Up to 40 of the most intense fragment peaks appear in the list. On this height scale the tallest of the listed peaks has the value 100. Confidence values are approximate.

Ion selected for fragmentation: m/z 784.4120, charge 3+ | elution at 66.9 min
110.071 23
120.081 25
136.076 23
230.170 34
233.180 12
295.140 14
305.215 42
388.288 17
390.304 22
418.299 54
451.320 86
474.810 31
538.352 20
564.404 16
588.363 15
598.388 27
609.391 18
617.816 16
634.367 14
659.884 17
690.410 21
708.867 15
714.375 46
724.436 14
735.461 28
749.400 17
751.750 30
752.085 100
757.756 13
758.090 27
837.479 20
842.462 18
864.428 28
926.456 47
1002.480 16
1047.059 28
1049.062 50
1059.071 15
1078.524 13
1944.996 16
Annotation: whole tag (305.215) | a1 (390.304) | b1 (418.299) | y1 (451.320) | y2 (564.404) | y7-H3PO4 2+ (588.363) | b8 2+ (617.816) | b3 (634.367) | b10-H3PO4 2+ (708.867) | y3 (724.436) | b4 (749.400) | p-H3PO4 3+ (751.750) | b5 (864.428) | b7 (1078.524)
Ranking:
1. (+304.21)-ITDDDVDRIS(+79.97)LC(+57.02)LK(+304.21)	confident
PTMs: a TMTpro tag on the N-terminus, phosphorylation on S10, carbamidomethylation on C12 and a TMTpro tag on K14
Monoisotopic mass: 2350.2101 Da
Mass error: +1.7 ppm
Cleavages seen: 9 of 13
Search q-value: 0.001
Protein match: Coatomer subunit beta (COPB1, P53618)
Location: 605-618
Measured neutral mass: 2350.214 Da
Cleavage: one end was not made by the enzyme
Residues the ladder does not order: T2-D3, V6-D7, I9-L11

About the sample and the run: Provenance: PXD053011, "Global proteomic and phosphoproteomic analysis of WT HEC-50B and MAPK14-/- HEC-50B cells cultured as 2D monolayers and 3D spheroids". Biological source: Homo sapiens. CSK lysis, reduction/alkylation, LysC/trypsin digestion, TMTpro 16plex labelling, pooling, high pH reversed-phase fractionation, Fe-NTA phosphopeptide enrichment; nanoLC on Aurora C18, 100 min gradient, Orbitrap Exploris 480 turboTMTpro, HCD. The sample: strain: HEC-50B; material: cells; time: 12 days culture; extract: phosphopeptides (Fe-NTA enrichment); mixed conditions: wild type and MAPK14 knockout, 2D monolayer and 3D spheroid; fraction: 3. Digestion of the proteins employed trypsin. Note that the data were acquired on Orbitrap Exploris 480 with HCD fragmentation.